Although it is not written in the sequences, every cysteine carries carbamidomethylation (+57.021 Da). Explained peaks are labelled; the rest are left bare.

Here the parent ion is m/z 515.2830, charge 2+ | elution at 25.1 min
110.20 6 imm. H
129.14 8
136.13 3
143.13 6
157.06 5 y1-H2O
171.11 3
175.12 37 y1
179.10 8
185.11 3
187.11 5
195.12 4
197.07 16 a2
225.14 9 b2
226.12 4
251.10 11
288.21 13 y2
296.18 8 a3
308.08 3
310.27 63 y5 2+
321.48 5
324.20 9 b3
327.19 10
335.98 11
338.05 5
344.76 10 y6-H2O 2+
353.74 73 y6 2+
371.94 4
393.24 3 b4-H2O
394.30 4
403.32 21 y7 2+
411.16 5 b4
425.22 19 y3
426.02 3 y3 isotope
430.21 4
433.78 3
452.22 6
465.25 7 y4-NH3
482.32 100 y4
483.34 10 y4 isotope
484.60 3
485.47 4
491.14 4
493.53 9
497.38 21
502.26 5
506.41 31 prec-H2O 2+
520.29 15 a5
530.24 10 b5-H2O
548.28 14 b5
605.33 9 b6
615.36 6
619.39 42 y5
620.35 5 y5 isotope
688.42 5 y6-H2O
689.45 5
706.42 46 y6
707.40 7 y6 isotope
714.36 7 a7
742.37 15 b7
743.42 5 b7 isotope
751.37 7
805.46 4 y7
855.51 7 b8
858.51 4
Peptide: [Gln->pyro-Glu]-QLVSHGHIR
Est. probability: 0.99
Chemical formula: C45H72N16O12 | Mass error: -0.1 ppm | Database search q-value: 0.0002 | Source protein: 30S ribosomal protein S4 (rpsD, A0ABU5LT24) | Residues: 114-122 | Precursor neutral mass: 1028.551 Da | Order not shown by the fragments: Q1-L2

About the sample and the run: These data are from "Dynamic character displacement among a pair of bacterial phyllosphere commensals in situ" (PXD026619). The study covers Rhizobium sp. Leaf68 and Sphingomonas sp. Leaf257. Protein cleavage by trypsin. Peptides were fragmented with HCD and the spectra were recorded on Orbitrap Fusion. The fragment scans are low resolution (about ±0.5 m/z).